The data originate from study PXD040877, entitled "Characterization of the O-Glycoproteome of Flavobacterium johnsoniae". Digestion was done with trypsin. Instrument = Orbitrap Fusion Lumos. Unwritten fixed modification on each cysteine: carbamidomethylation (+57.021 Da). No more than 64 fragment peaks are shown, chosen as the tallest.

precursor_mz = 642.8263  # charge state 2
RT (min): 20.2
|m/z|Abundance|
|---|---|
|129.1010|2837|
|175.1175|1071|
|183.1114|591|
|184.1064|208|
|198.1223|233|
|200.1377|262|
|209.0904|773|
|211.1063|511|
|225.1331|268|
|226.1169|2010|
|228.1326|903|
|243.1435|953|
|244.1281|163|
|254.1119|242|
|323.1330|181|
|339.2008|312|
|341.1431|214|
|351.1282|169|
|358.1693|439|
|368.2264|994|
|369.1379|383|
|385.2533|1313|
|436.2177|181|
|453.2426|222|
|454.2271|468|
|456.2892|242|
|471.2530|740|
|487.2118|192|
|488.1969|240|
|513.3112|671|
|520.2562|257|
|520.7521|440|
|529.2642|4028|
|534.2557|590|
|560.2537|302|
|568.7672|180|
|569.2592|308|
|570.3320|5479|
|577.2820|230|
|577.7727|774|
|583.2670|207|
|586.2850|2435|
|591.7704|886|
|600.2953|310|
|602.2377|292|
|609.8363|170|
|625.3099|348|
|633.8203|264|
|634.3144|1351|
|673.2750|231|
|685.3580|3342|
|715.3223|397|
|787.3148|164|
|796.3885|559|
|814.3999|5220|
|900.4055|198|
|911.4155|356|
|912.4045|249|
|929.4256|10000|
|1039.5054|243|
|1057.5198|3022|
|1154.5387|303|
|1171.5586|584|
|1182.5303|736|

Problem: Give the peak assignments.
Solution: {"175.1175": "y1 +R", "385.2533": "y3 +PI", "456.2892": "y4 +A", "513.3112": "y5 +G", "570.3320": "y6 +G", "685.3580": "y7 +N[Deamidated]", "814.3999": "y8 +E", "929.4256": "y9 +D", "1057.5198": "y10 +K", "529.2642": "y10²⁺", "1171.5586": "y11 +N", "586.2850": "y11²⁺", "228.1326": "b2 +IN", "471.2530": "b4 +KD", "600.2953": "b5 +E", "715.3223": "b6 +N[Deamidated]", "900.4055": "b9 +GGA", "368.2264": "y3-NH3", "796.3885": "y8-H2O", "911.4155": "y9-H2O", "912.4045": "y9-NH3", "1039.5054": "y10-H2O", "520.2562": "y10-H2O²⁺", "520.7521": "y10-NH3²⁺", "1154.5387": "y11-NH3", "577.2820": "y11-H2O²⁺", "577.7727": "y11-NH3²⁺", "211.1063": "b2-NH3", "339.2008": "b3-NH3", "453.2426": "b4-H2O", "454.2271": "b4-NH3", "583.2670": "b5-NH3", "200.1377": "a2", "633.8203": "parent-H2O²⁺", "634.3144": "parent-NH3²⁺", "226.1169": "internal-GAP", "243.1435": "internal-NK", "244.1281": "internal-KD", "358.1693": "internal-NKD", "487.2118": "internal-NKDE", "488.1969": "internal-KDEN[Deamidated]"}

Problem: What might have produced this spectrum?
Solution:
* INKDEN[Deamidated]GGAPIR - secure, 99%